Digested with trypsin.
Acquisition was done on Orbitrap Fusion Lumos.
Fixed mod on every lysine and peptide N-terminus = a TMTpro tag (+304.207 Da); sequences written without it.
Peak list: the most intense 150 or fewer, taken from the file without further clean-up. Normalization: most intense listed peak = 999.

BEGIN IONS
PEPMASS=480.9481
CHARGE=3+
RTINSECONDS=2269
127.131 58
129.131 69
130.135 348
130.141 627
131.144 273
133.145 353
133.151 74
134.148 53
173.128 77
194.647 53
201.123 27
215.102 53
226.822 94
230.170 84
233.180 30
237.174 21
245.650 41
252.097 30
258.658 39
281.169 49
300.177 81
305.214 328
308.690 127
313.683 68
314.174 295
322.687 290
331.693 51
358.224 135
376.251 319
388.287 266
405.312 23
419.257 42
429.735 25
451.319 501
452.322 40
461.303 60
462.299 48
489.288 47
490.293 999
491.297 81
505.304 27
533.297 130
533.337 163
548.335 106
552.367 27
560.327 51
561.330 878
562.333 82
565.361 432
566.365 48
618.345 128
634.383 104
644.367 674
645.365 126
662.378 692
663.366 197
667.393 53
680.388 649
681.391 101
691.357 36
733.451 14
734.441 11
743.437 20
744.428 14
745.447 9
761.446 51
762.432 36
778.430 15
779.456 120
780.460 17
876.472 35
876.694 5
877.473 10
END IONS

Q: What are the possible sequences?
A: ANATVDNK - 99%

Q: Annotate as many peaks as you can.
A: 490.29 b2 | 561.33 b3 | 662.38 b4 | 644.37 b4-H2O | 680.39 y3 | 130.14 reporter | 451.32 y1 | 565.36 y2 | 133.15 reporter | 130.14 reporter | 305.21 intact tag | 376.25 b1 | 131.14 reporter | 663.37 y3-NH3 | 533.34 a3 | 533.30 y7++ | 645.37 b4-H2O M+1 | 779.46 y4 | 548.34 y2-NH3 | 634.38 a4 | 681.39 y3 M+1 | 562.33 b3 M+1 | 491.30 b2 M+1 | 173.13 internal TV-CO | 133.15 reporter | 129.13 reporter | 127.13 reporter | 215.10 internal VD | 134.15 reporter | 331.69 y3-H2O++ | 761.45 b5 | 462.30 a2 | 566.37 y2 M+1 | 452.32 y1 M+1 | 762.43 y4-NH3 | 876.47 b6 | 201.12 internal TV | 743.44 b5-H2O | 780.46 y4 M+1 | 733.45 a5 | 877.47 b6 M+1

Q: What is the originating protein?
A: Protein RecA (recA, P62212), residues 2 to 9.